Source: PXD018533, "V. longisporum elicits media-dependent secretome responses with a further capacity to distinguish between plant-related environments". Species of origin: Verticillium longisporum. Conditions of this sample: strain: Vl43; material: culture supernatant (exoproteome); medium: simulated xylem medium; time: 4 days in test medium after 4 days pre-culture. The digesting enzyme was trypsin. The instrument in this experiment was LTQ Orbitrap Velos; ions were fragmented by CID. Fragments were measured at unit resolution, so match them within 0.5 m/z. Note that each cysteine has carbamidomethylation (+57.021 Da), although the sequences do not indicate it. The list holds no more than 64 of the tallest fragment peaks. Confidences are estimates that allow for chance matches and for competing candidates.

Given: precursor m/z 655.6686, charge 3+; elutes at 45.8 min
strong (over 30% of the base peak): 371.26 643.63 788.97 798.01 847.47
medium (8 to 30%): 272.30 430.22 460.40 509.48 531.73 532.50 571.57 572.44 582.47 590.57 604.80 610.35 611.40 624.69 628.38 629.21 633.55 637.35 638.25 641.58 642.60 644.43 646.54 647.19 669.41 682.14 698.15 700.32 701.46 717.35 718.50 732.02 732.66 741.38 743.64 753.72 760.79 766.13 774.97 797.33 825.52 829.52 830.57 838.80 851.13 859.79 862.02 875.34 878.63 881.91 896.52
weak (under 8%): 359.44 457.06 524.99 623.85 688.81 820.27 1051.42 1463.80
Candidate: DSLETTAGSYALQGSIVPR
Posterior probability: 99%
Modified residues: none; Mass error: -0.6 ppm; Bond coverage: 9 of 18; Measured neutral mass: 1963.984 Da; Stretches of unproven order: D1-S2, E4-T6, G8-Q13, P18-R19
Fragment matches: 272.30: y2; 371.26: y3; 571.57: y5; 572.44: y5 13C; 610.35: y6-H2O; 624.69: y12 2+; 628.38: y6; 647.19: b6; 669.41: b13 2+; 688.81: b14-H2O 2+; 698.15: b14 2+; 700.32: b7-H2O; 718.50: b7; 732.66: b15-H2O 2+; 741.38: b15 2+; 788.97: b16-H2O 2+; 798.01: b16 2+; 825.52: y16 2+; 847.47: b17 2+; 881.91: y17 2+; 1463.80: b15-H2O